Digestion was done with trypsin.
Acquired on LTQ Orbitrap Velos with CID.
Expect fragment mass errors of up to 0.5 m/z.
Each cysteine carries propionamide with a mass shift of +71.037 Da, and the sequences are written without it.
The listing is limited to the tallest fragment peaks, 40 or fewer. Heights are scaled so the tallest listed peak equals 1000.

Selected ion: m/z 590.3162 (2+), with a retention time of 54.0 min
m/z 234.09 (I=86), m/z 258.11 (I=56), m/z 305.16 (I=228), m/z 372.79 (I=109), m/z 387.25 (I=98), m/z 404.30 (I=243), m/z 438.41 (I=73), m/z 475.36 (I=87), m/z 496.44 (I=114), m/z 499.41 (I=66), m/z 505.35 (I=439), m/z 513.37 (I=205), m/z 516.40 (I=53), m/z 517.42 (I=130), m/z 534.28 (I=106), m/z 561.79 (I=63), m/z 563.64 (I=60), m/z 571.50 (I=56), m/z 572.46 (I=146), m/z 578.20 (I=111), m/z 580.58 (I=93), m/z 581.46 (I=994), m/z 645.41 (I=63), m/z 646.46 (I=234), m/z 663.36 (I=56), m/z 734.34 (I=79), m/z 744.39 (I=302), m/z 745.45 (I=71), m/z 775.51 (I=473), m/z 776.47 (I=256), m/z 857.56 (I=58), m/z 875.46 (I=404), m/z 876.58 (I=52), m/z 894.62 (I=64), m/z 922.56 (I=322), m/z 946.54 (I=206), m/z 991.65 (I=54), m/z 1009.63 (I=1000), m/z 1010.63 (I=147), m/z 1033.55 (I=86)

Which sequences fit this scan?
GISFEEIVASK
Certainty: 0.99

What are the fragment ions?
* 234.09 = y2
* 258.11 = b3
* 305.16 = y3
* 387.25 = b4-H2O or y4-NH3
* 404.30 = y4
* 496.44 = y9-H2O²⁺
* 499.41 = y5-H2O
* 505.35 = y9²⁺
* 516.40 = b5-H2O
* 517.42 = y5
* 534.28 = b5
* 561.79 = y10²⁺
* 581.46 = precursor-H2O²⁺
* 645.41 = b6-H2O
* 646.46 = y6
* 663.36 = b6
* 775.51 = y7
* 776.47 = b7
* 857.56 = b8-H2O
* 875.46 = b8
* 876.58 = b8 13C
* 922.56 = y8
* 946.54 = b9
* 991.65 = y9-H2O
* 1009.63 = y9
* 1010.63 = y9 13C
* 1033.55 = b10

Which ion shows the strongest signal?
m/z 1009.63 = y9; the last 9 residues (SFEEIVASK), charge 1+.

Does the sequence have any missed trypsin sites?
No missed cleavages.